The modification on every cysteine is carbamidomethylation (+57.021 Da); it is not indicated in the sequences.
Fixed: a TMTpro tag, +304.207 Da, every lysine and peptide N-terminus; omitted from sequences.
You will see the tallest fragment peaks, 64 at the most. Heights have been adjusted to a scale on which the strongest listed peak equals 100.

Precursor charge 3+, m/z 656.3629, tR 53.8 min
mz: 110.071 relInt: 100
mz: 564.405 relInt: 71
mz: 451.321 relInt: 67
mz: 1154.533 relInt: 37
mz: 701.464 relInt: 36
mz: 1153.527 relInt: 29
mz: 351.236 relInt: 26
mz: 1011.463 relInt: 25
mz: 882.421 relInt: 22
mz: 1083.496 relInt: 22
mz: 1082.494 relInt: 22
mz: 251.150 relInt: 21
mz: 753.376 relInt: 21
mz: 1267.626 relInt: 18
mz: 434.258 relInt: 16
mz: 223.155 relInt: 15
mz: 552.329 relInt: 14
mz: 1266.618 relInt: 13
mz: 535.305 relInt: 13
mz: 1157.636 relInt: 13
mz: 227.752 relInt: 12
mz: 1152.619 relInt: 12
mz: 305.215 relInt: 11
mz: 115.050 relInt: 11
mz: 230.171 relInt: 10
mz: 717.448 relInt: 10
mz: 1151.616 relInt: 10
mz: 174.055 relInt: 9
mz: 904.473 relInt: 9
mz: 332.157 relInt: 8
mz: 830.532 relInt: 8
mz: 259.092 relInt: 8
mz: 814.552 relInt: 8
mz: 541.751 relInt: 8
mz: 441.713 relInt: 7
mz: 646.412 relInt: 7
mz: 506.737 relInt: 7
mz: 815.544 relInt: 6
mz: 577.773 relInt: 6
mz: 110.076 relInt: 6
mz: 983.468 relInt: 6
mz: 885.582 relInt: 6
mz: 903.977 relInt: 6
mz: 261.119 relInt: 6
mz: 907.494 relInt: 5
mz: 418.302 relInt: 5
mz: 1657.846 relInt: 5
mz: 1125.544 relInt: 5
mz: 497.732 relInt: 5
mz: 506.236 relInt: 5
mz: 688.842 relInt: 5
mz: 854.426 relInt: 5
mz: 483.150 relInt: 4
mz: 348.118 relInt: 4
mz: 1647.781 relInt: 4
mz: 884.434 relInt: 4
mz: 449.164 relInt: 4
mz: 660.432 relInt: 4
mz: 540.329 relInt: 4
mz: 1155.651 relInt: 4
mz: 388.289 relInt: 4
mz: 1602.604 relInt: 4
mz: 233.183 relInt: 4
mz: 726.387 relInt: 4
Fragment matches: 451.321 -> y1+; 564.405 -> y2+; 701.464 -> y3+; 351.236 -> y3++; 814.552 -> y4+; 885.582 -> y5+; 434.258 -> b1+; 535.305 -> b2+; 753.376 -> b3+; 882.421 -> b4+; 1011.463 -> b5+; 1082.494 -> b6+; 1153.527 -> b7+; 1266.618 -> b8+; 854.426 -> a4+; 983.468 -> a5+; 1125.544 -> a7+; 223.155 -> LH-CO internal; 251.150 -> LH internal; 259.092 -> EE internal; 348.118 -> W(+31.99)E internal; 449.164 -> TW(+31.99)E internal; 110.071 -> imm(H); 305.215 -> cleaved tag; 1083.496 -> b6+ 13C; 1154.533 -> b7+ 13C; 1267.626 -> b8+ 13C
Peptide call: ETW(+31.99)EEAALHLK
Confidence in the match: 0.90
Also possible: n/a
Elemental formula: C76[13C]14H141N17[15N]4O27
Theoretical neutral mass: 1966.0657 Da
Error: +0.6 ppm
From protein: Nucleotide triphosphate diphosphatase NUDT15 (NUDT15, Q9NV35)
Position in protein: 63-73
Order taken from the database: none

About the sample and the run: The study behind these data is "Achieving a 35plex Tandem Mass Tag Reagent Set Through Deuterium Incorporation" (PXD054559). This sample is of Homo sapiens origin. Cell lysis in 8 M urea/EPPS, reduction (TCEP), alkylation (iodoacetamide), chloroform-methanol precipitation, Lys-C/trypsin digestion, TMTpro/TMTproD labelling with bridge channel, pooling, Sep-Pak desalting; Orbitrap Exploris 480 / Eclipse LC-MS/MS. Sample details: material: cells. Proteolytic enzyme: trypsin. Ion dissociation was performed by HCD.